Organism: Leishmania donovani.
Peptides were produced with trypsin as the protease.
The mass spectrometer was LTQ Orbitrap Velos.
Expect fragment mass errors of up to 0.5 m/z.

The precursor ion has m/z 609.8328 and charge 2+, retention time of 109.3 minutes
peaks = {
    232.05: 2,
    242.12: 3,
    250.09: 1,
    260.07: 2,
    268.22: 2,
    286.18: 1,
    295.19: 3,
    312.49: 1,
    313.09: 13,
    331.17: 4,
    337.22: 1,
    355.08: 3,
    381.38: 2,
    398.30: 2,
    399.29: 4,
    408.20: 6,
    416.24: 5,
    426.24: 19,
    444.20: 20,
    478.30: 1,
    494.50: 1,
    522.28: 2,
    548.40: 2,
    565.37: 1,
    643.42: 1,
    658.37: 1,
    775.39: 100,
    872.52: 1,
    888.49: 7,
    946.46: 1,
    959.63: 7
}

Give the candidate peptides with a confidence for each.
{"SATALPAEFVGR": "high"}

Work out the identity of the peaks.
242.12 is b3-H2O, 260.07 is b3, 313.09 is b4-H2O, 416.24 is a5, 426.24 is b5-H2O, 444.20 is b5, 478.30 is y4, 775.39 is y7

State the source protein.
carboxypeptidase Taq (CGC21_37320, A0A3Q8IU74), residues 91 to 102 (other genes whose proteins hold it: 1).

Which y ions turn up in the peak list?
y4 and y7.